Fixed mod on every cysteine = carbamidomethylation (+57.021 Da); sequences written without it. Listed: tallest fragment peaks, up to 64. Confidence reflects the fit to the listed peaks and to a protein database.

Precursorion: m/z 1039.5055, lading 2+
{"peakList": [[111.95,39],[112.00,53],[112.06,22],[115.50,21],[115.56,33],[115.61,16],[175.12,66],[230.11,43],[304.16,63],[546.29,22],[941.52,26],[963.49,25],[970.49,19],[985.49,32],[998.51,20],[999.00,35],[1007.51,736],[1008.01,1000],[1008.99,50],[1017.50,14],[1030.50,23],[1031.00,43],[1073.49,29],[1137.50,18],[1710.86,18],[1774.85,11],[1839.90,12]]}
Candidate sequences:
- TQINSQLRPM[+15.9949]MSELEER (45%)
- TQINSQLRPMM[+15.9949]SELEER (40%)
Organism: Homo sapiens; Observed mass: 2076.996 Da
Fragment annotation under the best match: 175.12: y1, 230.11: b2, 304.16: y2, 546.29: y4, 941.52: b8, 1007.51: parent-CH4SO++, 1008.01: parent-CH4SO++ M+1, 1030.50: parent-H2O++, 1031.00: parent-NH3++, 1073.49: y9-CH4SO, 1137.50: y9, 1774.85: b15, 1839.90: b16-CH4SO

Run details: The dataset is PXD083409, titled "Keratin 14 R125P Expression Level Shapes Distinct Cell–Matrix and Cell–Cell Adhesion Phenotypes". Taxon: Homo sapiens. Conditions of this sample: material: integrin adhesion complexes from keratinocytes; time: 72 h culture; extract: DTBP-crosslinked integrin adhesion complex isolation, in-gel trypsin digestion. Digestion was done with trypsin. The spectra were recorded on Q Exactive HF.